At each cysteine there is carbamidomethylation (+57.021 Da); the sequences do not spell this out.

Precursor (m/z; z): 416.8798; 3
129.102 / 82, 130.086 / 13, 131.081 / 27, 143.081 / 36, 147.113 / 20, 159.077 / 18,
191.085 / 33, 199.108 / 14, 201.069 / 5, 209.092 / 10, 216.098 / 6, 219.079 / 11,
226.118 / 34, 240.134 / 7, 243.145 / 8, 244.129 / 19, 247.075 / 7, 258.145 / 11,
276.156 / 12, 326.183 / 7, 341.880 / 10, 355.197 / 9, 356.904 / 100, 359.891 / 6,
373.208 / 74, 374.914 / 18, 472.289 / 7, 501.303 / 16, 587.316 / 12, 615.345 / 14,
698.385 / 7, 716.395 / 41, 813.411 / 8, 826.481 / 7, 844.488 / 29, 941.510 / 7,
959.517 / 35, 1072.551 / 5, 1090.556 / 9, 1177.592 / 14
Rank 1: ASMDKTNKPEK (prob. 0.99)
Modifications: none
Chemical formula: C51H89N15O19S
Share of listed intensity explained: 68%
Cleavages seen: 10 of 10
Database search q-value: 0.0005
From protein: Synaptonemal complex protein 4 (syp-4, Q9N5K3)
Residues: 273-283
Protein's organism: Caenorhabditis elegans
Cleavage: one end was not made by the enzyme
Order not shown by the fragments: none
Marked peaks:
129.10 → y1-H2O
130.09 → y1-NH3
131.08 → a2
147.11 → y1
159.08 → b2
191.09 → internal SM-CO
201.07 → internal SM-H2O
216.10 → internal TN
219.08 → internal SM
243.15 → internal NK
244.13 → internal DK
247.08 → internal MD
258.15 → y2-H2O
276.16 → y2
355.20 → y3-H2O
373.21 → y3
472.29 → internal KTNK
501.30 → y4
615.35 → y5
698.39 → y6-H2O
716.40 → y6
826.48 → y7-H2O
844.49 → y7
941.51 → y8-H2O
959.52 → y8
1072.55 → y9-H2O
1090.56 → y9
1177.59 → y10

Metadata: The biological material was derived from Caenorhabditis elegans. Conditions of this sample: strain: syp-4::ha(ie29); gfp::cosa-1(meIs8); genotype: HA-tagged SYP-4, GFP-tagged COSA-1; material: meiotic nuclei from germline; time: young adult (48 hours after L1); medium: peptone-enriched nematode growth medium with E. coli OP50; treatment: bait: anti-HA antibody (SYP-4::HA); extract: anti-HA immunoprecipitation, in-gel digestion. enzyme=chymotrypsin.